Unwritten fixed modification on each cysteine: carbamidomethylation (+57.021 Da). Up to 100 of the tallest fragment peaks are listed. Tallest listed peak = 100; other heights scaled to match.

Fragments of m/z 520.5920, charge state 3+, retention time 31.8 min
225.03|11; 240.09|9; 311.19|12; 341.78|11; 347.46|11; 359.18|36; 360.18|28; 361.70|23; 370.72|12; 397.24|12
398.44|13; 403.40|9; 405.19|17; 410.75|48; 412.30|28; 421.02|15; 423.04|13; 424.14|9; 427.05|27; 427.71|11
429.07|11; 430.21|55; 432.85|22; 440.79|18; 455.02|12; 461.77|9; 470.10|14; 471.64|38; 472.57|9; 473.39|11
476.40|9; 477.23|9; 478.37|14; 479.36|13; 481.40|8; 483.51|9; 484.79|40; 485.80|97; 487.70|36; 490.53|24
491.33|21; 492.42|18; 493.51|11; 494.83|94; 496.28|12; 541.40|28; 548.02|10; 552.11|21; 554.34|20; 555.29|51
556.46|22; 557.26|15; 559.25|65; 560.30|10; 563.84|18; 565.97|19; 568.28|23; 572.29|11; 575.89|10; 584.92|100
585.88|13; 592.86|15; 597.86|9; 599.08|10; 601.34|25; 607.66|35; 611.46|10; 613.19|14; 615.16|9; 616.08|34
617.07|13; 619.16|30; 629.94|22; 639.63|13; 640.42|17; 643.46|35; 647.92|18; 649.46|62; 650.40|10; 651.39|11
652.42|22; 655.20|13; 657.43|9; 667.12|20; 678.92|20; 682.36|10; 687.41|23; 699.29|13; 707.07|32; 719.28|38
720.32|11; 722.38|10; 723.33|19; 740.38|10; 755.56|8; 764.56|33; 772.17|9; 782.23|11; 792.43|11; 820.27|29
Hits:
1) QKAPFPATCEAPSR	high, 99%
Molecular formula: C67H106N20O21S; Monoisotopic mass: 1558.7562 Da; Error: -1.3 ppm; Intensity explained: 28%; Backbone bonds with an ion: 8 of 13; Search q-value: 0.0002; Order not shown by the fragments: Q1-K2, A3-P4, P6-A7, P12-R14
Matched peaks: 494.83 = y9++, 559.25 = y5, 430.21 = y4, 555.29 = b5-NH3, 410.75 = y7++, 719.28 = y6, 359.18 = y3, 820.27 = y7, 601.34 = b11++, 568.28 = y10++, 556.46 = b5-NH3 13C, 652.42 = y12++, 565.97 = b10++, 311.19 = b3-NH3, 370.72 = b7++, 572.29 = b5, 720.32 = y6 13C, 560.30 = y5 13C, 740.38 = b7, 240.09 = b2-NH3

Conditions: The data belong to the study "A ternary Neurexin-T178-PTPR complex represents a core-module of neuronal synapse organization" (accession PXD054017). Organisms in this study: Mus musculus and Rattus norvegicus. Recorded for this sample: material: brain membrane fraction; treatment: affinity purification with anti-NRX1A; method: Orbitrap Elite, CID top10. The enzyme used for digestion was trypsin. The peptide ions were fragmented by CID. Expect fragment mass errors of up to 0.5 m/z.